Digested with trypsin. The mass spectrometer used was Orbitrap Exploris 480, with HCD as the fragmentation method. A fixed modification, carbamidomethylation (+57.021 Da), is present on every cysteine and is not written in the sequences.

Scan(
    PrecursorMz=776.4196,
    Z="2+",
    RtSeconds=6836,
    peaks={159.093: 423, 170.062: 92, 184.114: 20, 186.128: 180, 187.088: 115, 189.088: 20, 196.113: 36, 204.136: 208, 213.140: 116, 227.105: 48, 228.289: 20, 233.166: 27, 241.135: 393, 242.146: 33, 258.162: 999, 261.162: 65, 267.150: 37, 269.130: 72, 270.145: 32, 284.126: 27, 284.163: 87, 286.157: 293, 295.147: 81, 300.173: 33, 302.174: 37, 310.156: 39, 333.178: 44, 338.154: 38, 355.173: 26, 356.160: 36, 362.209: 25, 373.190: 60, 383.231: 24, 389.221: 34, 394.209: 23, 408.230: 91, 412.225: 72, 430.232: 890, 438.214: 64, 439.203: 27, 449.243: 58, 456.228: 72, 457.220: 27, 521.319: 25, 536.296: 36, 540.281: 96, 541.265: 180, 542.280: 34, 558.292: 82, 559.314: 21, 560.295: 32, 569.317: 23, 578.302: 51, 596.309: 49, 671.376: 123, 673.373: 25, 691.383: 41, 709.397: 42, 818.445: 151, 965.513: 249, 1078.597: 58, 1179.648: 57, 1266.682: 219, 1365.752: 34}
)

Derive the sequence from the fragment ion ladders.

Charge 2+ and m/z 776.4196 put the neutral mass of the precursor at 1550.825 Da.

y series, C-terminal residue first, counted from water plus a proton (19.018):
y2 204.136: +185.118 = maybe G + K; order not shown
y3 333.178: +129.042 = E
y4 430.232: +97.054 = P
y5 558.292: +128.060 = Q
y6 671.376: +113.084 = L/I
y7 818.445: +147.069 = F
y8 965.513: +147.068 = F
y9 1078.597: +113.084 = L/I
y10 1179.648: +101.051 = T
y11 1266.682: +87.034 = S
y12 1365.752: +99.070 = V
Beyond the last y ion, up to the whole peptide (MH+): 186.08 = W

The b ions, taken from the N-terminus, build up from a proton (1.007):
b2 286.157: +285.150 = maybe E + R, or V + W; order not shown
b3 373.190: +87.033 = S

That gives WVSTLFFLQPE[185.118 Da]; these steps do not settle the rest. Each L may be isoleucine.

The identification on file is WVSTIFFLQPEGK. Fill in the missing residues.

GK accounts for the 185.118 gap (calc. 185.116).
The peptide's calculated mass is 1550.813 Da.

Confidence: firm
Peaks accounted for:
W immonium	159.093
internal ST	189.088
y2	204.136
internal PE	227.105
internal IF-CO	233.166
a2	258.162
internal IF	261.162
internal FF-CO	267.150
internal PEG	284.126
internal STI-H2O	284.163
b2	286.157
internal FF	295.147
internal STI	302.174
y3	333.178
internal TIF	362.209
b3	373.190
internal FLQ	389.221
internal IFF	408.230
y4-H2O	412.225
y4	430.232
internal STIF	449.243
b4-H2O	456.228
internal IFFL	521.319
y5-H2O	540.281
y5-NH3	541.265
y5	558.292
b5-H2O	569.317
y6	671.376
y7	818.445
y8	965.513
y9	1078.597
y10	1179.648
y11	1266.682
y12	1365.752